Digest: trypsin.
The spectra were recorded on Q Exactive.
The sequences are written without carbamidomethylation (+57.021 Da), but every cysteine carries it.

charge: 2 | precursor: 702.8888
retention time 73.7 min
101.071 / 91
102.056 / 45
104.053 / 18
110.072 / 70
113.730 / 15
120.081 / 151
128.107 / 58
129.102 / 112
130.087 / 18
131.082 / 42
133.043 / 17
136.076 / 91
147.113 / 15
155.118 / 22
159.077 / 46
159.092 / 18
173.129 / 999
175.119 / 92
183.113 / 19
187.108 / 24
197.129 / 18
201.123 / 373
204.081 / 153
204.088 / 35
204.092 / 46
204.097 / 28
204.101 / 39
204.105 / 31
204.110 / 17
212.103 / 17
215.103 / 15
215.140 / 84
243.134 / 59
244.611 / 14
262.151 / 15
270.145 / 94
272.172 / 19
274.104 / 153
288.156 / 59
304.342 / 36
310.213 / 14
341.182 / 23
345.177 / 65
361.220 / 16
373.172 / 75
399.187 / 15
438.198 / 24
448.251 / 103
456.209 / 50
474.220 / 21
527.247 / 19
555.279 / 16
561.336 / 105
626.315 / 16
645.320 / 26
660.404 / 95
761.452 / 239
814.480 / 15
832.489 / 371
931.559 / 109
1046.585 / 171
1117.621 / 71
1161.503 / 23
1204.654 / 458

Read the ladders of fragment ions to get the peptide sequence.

The precursor ion (m/z 702.8888, charge 2+) has a neutral mass of 1403.763 Da.

y ions: C-terminus first, starting mass water plus a proton (19.018):
y1 175.119: +156.101 = R
y2 262.151: +87.032 = S
y3 361.220: +99.069 = V
y4 448.251: +87.031 = S
y5 561.336: +113.085 = L/I
y6 660.404: +99.068 = V
y7 761.452: +101.048 = T
y8 832.489: +71.037 = A
y9 931.559: +99.070 = V
y10 1046.585: +115.026 = D
y11 1117.621: +71.036 = A
y12 1204.654: +87.033 = S
Difference between MH+ and the last y ion: 200.12 = perhaps L/I + S, or T + V (order unknown)

b ladder (N-terminus first), start = proton (1.007):
b2 201.123: +200.116 = perhaps L/I + S, or T + V (order unknown)
b3 288.156: +87.033 = S
b? 474.220: +186.064 = perhaps W, or A + D, or E + G (order unknown)

From these steps alone: {200.116}SADVATVLSVSR. Leu and Ile weigh the same, so both are written L.

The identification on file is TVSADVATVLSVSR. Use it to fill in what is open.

200.116: TV, 200.116 by calculation
The whole peptide comes to 1403.762 Da, against 1403.763 measured.

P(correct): 0.99
Peak assignments: 175.12 y1; 262.15 y2; 361.22 y3; 448.25 y4; 561.34 y5; 660.40 y6; 761.45 y7; 832.49 y8; 931.56 y9; 1046.59 y10; 1117.62 y11; 1204.65 y12; 201.12 b2; 288.16 b3; 474.22 b5; 814.48 y8-H2O; 183.11 b2-H2O; 270.15 b3-H2O; 341.18 b4-H2O; 456.21 b5-H2O; 555.28 b6-H2O; 626.32 b7-H2O; 173.13 a2; 131.08 internal SA-CO; 159.08 internal SA; 187.11 internal VS; 215.10 internal DV; 274.10 internal SAD; 373.17 internal VSAD